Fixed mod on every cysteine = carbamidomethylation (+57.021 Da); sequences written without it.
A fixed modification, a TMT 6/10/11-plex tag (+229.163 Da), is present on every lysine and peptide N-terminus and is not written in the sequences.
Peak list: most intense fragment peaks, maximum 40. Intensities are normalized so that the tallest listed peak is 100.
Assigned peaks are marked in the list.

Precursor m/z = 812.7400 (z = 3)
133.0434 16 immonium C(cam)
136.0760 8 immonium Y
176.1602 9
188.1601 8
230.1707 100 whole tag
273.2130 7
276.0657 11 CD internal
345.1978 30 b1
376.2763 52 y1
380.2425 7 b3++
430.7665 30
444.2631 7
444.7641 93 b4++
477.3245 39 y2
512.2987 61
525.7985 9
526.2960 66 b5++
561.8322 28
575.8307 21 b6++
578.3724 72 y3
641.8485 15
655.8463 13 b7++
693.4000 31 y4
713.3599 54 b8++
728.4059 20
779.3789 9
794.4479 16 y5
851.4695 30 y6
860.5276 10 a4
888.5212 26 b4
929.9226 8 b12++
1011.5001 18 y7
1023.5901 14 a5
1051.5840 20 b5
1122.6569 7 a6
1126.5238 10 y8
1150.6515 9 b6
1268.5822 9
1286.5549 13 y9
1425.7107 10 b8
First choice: DKGEYVCDCGTDTTK (confidence 99%)
Modified residues: only the fixed ones | Chemical formula: C93[13C]12H169N22[15N]3O36S2 | Monoisotopic mass: 2435.1917 Da | Mass error: +2.6 ppm | Backbone bonds with an ion: 13 of 14 | Protein match: Titin (Ttn, A2ASS6) | Taxon: Mus musculus | Measured neutral mass: 2435.198 Da | Order not fixed by the main ion series: K2-G3

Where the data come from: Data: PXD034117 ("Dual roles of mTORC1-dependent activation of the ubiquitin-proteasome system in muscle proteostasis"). Taxon: Mus musculus. Gastrocnemius or tibialis anterior lysed in SDC, trypsin digested, TMT 10-plex labeled, high-pH fractionated into 12 fractions; nanoLC (EASY-nLC 1000, C18, 90 min gradient) on Q Exactive HF, HCD. Sample details: material: skeletal muscle. Enzymatic digestion was performed using trypsin. Instrument | Q Exactive HF.